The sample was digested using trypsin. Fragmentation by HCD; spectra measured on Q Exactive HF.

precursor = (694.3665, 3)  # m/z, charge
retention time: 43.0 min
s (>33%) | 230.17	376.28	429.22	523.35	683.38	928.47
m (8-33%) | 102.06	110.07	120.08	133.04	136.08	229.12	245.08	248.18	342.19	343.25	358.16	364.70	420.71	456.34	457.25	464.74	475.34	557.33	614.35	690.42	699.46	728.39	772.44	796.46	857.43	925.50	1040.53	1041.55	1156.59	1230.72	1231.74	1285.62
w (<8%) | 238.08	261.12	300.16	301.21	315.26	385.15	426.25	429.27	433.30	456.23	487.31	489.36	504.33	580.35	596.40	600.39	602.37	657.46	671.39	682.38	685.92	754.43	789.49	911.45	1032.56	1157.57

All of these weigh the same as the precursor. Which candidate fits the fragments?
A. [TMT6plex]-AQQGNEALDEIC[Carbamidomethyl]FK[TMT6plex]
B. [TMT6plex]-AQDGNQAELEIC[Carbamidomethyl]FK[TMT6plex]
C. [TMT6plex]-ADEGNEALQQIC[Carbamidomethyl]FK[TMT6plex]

Choice A ([TMT6plex]-AQQGNEALDEIC[Carbamidomethyl]FK[TMT6plex]).

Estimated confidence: 99%
Peak labels: {"683.38": "y3", "376.28": "y1", "523.35": "y2", "230.17": "cleaved tag", "928.47": "b7", "857.43": "b6", "796.46": "y4", "1041.55": "b8", "245.08": "int. DE", "728.39": "b5", "1285.62": "b10", "1040.53": "y6", "557.33": "b3", "614.35": "b4", "102.06": "imm(E)", "1156.59": "b9", "342.19": "y3 2+", "229.12": "int. LD", "925.50": "y5", "120.08": "imm(F)", "358.16": "int. LDE", "133.04": "imm(C(cam))", "429.27": "b2", "301.21": "b1", "911.45": "b7-NH3", "300.16": "int. ALD"}